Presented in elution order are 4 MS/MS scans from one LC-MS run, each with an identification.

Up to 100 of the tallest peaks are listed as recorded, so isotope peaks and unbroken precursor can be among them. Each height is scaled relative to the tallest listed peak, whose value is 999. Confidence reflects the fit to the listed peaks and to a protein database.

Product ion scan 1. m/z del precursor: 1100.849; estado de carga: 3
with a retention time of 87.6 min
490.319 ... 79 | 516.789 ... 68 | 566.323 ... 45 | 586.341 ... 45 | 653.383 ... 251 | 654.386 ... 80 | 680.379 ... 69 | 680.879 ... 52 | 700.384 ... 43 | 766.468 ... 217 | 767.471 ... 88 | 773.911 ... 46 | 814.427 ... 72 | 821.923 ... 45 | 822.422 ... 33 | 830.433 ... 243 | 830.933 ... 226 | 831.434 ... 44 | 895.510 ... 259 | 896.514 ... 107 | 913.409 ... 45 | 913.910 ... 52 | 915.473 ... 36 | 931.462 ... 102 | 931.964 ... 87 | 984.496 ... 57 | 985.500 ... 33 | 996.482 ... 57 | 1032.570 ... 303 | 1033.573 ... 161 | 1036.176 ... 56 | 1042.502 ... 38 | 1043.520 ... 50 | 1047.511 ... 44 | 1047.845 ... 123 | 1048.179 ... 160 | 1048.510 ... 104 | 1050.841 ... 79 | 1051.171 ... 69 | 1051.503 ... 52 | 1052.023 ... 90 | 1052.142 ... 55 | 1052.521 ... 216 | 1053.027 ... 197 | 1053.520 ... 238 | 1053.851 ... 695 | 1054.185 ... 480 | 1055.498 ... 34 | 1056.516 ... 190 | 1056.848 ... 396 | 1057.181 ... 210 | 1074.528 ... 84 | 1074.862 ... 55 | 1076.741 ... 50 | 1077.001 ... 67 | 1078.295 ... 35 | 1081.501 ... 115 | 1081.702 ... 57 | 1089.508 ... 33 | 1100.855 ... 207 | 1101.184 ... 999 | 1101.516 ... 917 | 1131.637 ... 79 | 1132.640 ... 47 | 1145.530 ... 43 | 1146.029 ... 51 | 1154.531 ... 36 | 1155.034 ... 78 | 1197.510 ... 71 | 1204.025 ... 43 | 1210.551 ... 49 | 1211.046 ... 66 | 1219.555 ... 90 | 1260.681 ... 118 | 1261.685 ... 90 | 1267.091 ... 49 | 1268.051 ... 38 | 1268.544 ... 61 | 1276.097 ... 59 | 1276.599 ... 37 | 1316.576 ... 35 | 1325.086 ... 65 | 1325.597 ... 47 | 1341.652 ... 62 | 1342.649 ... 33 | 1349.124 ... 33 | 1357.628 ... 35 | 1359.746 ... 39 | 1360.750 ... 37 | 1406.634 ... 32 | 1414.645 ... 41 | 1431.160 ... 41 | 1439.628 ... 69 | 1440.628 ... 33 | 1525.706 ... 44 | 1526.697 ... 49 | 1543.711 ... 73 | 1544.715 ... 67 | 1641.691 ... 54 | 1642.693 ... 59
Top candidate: [TMT6plex]-INENNTS[Phospho]DIESDNGEVEVHEIYNK[TMT6plex] [95%]
Modified residues: a TMT 6/10/11-plex tag on the N-terminus, phosphorylation on S7 and a TMT 6/10/11-plex tag on K24; Cleavages seen: 15 of 23; Measured neutral mass: 3299.525 Da
Peaks accounted for:
m/z 490.319: y2 +NK[TMT6plex]
m/z 653.383: y3 +Y
m/z 766.468: y4 +I
m/z 895.510: y5 +E
m/z 1032.570: y6 +H
m/z 516.789: y6^2
m/z 1131.637: y7 +V
m/z 566.323: y7^2
m/z 1260.681: y8 +E
m/z 1359.746: y9 +V
m/z 680.379: y9^2
m/z 830.433: y12^2 +NGE
m/z 931.462: y14^2 +SD
m/z 1052.521: y16^2 +IE
m/z 586.341: b3 +[TMT6plex]-INE
m/z 700.384: b4 +N
m/z 814.427: b5 +N
m/z 915.473: b6 +T
m/z 1197.510: b8 +S[Phospho]D
m/z 1439.628: b10 +IE
m/z 1641.691: b12 +SD
m/z 1268.051: b20^2
m/z 821.923: y12-NH3^2
m/z 1043.520: y16-H2O^2
m/z 984.496: b7-H3PO4
m/z 1341.652: b10-H3PO4
m/z 1543.711: b12-H3PO4
m/z 1154.531: b19-H3PO4^2
m/z 1100.855: prec^3
m/z 654.386: y3 13C
m/z 680.879: y9^2 13C
m/z 767.471: y4 13C
m/z 822.422: y12-NH3^2 13C
m/z 830.933: y12^2 13C
m/z 831.434: y12^2 13C2
m/z 896.514: y5 13C
m/z 931.964: y14^2 13C
m/z 985.500: b7-H3PO4 13C
m/z 1033.573: y6 13C
m/z 1053.027: y16^2 13C
m/z 1053.520: y16^2 13C2
m/z 1132.640: y7 13C
m/z 1155.034: b19-H3PO4^2 13C
m/z 1261.685: y8 13C
m/z 1268.544: b20^2 13C
m/z 1342.649: b10-H3PO4 13C
m/z 1360.750: y9 13C
m/z 1440.628: b10 13C
m/z 1544.715: b12-H3PO4 13C
m/z 1642.693: b12 13C

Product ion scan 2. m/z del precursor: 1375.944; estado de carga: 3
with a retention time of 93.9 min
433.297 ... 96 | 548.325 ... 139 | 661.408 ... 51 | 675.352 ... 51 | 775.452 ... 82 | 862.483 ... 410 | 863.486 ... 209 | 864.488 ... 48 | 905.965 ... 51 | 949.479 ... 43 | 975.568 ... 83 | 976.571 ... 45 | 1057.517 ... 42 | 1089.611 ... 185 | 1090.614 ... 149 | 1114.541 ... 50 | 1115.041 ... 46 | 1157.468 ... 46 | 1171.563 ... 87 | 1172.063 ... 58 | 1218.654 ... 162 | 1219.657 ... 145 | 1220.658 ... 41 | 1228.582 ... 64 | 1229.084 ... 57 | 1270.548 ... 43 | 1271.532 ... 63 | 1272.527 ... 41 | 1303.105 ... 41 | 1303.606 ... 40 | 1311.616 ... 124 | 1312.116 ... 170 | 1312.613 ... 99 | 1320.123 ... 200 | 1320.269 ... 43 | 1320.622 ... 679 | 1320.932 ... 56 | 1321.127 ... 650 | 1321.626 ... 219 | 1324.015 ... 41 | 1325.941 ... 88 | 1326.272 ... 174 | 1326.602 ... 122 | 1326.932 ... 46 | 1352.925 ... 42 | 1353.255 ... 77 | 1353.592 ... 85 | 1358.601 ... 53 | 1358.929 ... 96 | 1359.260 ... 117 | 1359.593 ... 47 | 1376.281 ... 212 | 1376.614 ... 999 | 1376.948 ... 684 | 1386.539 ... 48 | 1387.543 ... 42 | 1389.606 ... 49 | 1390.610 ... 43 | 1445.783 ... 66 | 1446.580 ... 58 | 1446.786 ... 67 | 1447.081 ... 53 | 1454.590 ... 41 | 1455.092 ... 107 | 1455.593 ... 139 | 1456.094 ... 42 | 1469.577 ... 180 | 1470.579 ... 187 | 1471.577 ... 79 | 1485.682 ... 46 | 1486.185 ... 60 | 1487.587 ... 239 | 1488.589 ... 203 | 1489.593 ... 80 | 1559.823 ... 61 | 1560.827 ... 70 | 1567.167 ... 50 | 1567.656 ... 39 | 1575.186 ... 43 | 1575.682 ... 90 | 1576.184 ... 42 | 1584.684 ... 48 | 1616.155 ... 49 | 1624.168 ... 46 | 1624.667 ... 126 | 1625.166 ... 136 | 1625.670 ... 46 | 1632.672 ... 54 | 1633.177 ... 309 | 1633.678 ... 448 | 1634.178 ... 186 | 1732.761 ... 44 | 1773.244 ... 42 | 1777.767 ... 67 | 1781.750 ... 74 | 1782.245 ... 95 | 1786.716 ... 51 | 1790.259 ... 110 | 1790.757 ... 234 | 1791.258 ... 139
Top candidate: [TMT6plex]-NTETSS[Phospho]NNNDTPSNNNDTSSYNNIENISNIDGK[TMT6plex] [90%] or [TMT6plex]-NTETS[Phospho]SNNNDTPSNNNDTSSYNNIENISNIDGK[TMT6plex] [5%]
The site of the modification is ambiguous.
Modified residues: a TMT 6/10/11-plex tag on the N-terminus, phosphorylation on S6 and a TMT 6/10/11-plex tag on K33; Cleavages seen: 14 of 32; Measured neutral mass: 4124.810 Da
Peaks accounted for (top candidate):
m/z 433.297: y2 +GK[TMT6plex]
m/z 548.325: y3 +D
m/z 661.408: y4 +I
m/z 775.452: y5 +N
m/z 862.483: y6 +S
m/z 975.568: y7 +I
m/z 1089.611: y8 +N
m/z 1218.654: y9 +E
m/z 1445.783: y11 +NI
m/z 1559.823: y12 +N
m/z 1320.123: y22^2
m/z 675.352: b4
m/z 1157.468: b8
m/z 1386.539: b10 +ND
m/z 1487.587: b11 +T
m/z 1311.616: y22-NH3^2
m/z 1389.606: b11-H3PO4
m/z 1469.577: b11-H2O
m/z 863.486: y6 13C
m/z 864.488: y6 13C2
m/z 976.571: y7 13C
m/z 1090.614: y8 13C
m/z 1219.657: y9 13C
m/z 1220.658: y9 13C2
m/z 1312.116: y22-NH3^2 13C
m/z 1312.613: y22-NH3^2 13C2
m/z 1387.543: b10 13C
m/z 1390.610: b11-H3PO4 13C
m/z 1446.786: y11 13C
m/z 1470.579: b11-H2O 13C
m/z 1471.577: b11-H2O 13C2
m/z 1488.589: b11 13C
m/z 1489.593: b11 13C2
m/z 1560.827: y12 13C

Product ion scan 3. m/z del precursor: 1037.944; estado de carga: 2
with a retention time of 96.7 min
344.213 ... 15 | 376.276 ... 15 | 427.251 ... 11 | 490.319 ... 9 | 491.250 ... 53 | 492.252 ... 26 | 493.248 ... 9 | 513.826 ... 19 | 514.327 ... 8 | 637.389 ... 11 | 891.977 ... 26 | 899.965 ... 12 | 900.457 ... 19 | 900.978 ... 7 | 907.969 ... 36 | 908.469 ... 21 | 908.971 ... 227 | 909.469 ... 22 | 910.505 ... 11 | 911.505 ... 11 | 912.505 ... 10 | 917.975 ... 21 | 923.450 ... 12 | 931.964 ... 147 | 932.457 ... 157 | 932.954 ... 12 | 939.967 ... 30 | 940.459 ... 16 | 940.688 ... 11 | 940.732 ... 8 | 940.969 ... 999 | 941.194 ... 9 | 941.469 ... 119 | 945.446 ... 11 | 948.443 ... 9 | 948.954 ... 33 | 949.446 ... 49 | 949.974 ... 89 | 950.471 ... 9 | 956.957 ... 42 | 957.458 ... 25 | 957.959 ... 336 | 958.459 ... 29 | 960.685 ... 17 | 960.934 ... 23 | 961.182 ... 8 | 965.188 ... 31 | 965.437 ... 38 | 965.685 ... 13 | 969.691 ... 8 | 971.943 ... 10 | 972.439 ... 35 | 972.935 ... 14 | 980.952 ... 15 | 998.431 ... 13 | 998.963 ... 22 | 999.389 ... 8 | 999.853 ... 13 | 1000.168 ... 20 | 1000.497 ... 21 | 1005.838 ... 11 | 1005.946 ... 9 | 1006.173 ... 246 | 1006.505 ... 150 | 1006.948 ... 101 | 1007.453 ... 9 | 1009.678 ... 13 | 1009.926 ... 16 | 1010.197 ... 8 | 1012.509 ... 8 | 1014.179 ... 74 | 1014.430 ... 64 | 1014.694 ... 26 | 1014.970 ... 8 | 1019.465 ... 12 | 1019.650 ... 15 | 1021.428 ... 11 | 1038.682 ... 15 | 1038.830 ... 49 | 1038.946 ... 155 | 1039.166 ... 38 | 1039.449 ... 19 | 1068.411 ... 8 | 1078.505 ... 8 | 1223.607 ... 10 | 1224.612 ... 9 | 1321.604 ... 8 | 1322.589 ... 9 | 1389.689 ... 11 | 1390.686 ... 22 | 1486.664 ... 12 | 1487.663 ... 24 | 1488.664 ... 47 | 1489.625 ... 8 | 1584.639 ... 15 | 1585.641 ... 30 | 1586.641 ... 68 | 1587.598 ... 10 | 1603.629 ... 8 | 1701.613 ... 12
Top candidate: [TMT6plex]-NM[Oxidation]PS[Phospho]NES[Phospho]C[Carbamidomethyl]LFNK[TMT6plex] [90%]
Modified residues: a TMT 6/10/11-plex tag on the N-terminus, oxidation on M2, phosphorylation on S4, phosphorylation on S7, carbamidomethylation on C8 and a TMT 6/10/11-plex tag on K12; Cleavages seen: 6 of 11; Measured neutral mass: 2073.873 Da
Peaks accounted for:
m/z 376.276: y1 +K[TMT6plex]
m/z 490.319: y2 +N
m/z 637.389: y3 +F
m/z 910.505: y5 +C[Carbamidomethyl]L
m/z 1584.639: y10
m/z 344.213: b1 +[TMT6plex]-N
m/z 491.250: b2 +M[Oxidation]
m/z 1486.664: y10-H3PO4
m/z 427.251: b2-CH4SO
m/z 1005.946: prec-CH4SO^2
m/z 492.252: b2 13C
m/z 911.505: y5 13C
m/z 912.505: y5 13C2

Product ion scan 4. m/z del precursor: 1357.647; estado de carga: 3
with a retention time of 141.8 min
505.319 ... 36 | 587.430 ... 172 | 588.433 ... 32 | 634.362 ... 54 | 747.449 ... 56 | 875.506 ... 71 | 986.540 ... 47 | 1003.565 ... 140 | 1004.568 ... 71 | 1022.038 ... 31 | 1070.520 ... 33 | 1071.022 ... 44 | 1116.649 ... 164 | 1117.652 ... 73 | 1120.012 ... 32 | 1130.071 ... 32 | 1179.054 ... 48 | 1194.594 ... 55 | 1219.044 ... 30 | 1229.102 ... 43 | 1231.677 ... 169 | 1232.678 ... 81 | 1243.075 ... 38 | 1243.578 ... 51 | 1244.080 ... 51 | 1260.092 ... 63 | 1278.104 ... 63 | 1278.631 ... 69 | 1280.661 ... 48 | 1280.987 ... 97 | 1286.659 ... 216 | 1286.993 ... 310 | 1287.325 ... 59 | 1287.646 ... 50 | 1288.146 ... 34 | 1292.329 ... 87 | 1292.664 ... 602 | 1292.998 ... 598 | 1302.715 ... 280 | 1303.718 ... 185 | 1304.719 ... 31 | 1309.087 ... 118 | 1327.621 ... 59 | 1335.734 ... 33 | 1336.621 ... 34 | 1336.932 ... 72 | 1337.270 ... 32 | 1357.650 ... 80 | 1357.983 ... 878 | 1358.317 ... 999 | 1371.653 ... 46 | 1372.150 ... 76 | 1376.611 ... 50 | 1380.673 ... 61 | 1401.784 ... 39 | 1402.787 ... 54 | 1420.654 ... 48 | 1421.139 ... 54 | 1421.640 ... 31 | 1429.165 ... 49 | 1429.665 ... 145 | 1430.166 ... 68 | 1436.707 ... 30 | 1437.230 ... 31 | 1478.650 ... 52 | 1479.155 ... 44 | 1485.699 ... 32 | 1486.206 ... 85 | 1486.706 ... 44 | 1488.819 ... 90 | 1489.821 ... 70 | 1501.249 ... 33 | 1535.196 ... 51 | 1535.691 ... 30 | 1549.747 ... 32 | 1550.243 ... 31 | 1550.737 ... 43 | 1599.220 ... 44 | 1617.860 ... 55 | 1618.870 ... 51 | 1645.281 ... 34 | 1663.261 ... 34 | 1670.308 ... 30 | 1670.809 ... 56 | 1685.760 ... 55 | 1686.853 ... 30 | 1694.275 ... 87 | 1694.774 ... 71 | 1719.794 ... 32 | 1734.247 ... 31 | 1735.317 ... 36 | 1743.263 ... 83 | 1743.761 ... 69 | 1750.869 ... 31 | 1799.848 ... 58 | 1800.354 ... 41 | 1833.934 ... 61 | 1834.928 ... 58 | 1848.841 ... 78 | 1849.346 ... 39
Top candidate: [TMT6plex]-K[TMT6plex]PLS[Phospho]IEESFENS[Phospho]EESEESVADIQQLEEK[TMT6plex] [85%] or [TMT6plex]-K[TMT6plex]PLSIEES[Phospho]FENS[Phospho]EESEESVADIQQLEEK[TMT6plex] [10%]
The site of the modification is ambiguous.
Modified residues: a TMT 6/10/11-plex tag on the N-terminus, a TMT 6/10/11-plex tag on K1, phosphorylation on S4, phosphorylation on S12 and a TMT 6/10/11-plex tag on K28; Cleavages seen: 14 of 27; Measured neutral mass: 4069.919 Da
Peaks accounted for (top candidate):
m/z 505.319: y2 +EK[TMT6plex]
m/z 634.362: y3 +E
m/z 747.449: y4 +L
m/z 875.506: y5 +Q
m/z 1003.565: y6 +Q
m/z 1116.649: y7 +I
m/z 1231.677: y8 +D
m/z 1302.715: y9 +A
m/z 1401.784: y10 +V
m/z 1488.819: y11 +S
m/z 1617.860: y12 +E
m/z 1833.934: y14 +SE
m/z 587.430: b1 +[TMT6plex]-K[TMT6plex]
m/z 1335.734: b7
m/z 986.540: y6-NH3
m/z 1734.247: y27-NH3^2
m/z 1070.520: b14-H3PO4^2
m/z 1219.044: b16-NH3^2
m/z 1243.075: b17-H3PO4^2
m/z 1376.611: b19-NH3^2
m/z 1371.653: b20-H3PO4^2
m/z 1429.165: b21-H3PO4^2
m/z 1485.699: b22-H3PO4^2
m/z 1549.747: b23-H3PO4^2
m/z 1670.308: b25-H3PO4^2
m/z 1357.650: prec^3
m/z 588.433: b1 13C
m/z 1004.568: y6 13C
m/z 1071.022: b14-H3PO4^2 13C
m/z 1117.652: y7 13C
m/z 1232.678: y8 13C
m/z 1243.578: b17-H3PO4^2 13C
m/z 1244.080: b17-H3PO4^2 13C2
m/z 1303.718: y9 13C
m/z 1304.719: y9 13C2
m/z 1372.150: b20-H3PO4^2 13C
m/z 1402.787: y10 13C
m/z 1429.665: b21-H3PO4^2 13C
m/z 1430.166: b21-H3PO4^2 13C2
m/z 1486.206: b22-H3PO4^2 13C
m/z 1486.706: b22-H3PO4^2 13C2
m/z 1489.821: y11 13C
m/z 1550.243: b23-H3PO4^2 13C
m/z 1550.737: b23-H3PO4^2 13C2
m/z 1618.870: y12 13C
m/z 1670.809: b25-H3PO4^2 13C
m/z 1834.928: y14 13C

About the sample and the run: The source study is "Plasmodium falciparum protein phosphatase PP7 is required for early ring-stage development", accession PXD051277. The analysed material came from Plasmodium falciparum 3D7. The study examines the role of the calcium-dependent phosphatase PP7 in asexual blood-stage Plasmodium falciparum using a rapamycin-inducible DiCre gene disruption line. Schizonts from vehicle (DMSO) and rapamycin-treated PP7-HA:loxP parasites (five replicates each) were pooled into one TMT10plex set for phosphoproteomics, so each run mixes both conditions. Experimental condition: strain: 3D7 DiCre PP7-HA:loxP; material: schizonts (saponin-lysed parasite pellet); medium: RPMI 1640 with Albumax II in human erythrocytes; extract: SMOAC phosphopeptide enrichment, basic reversed-phase fractionation; tmt channels: vehicle (DMSO) vs rapamycin-induced PP7 disruption, 5 each; fraction: fraction 4. Proteolysis was carried out with trypsin. The peptide ions were fragmented by CID; the mass spectrometer was Orbitrap Eclipse.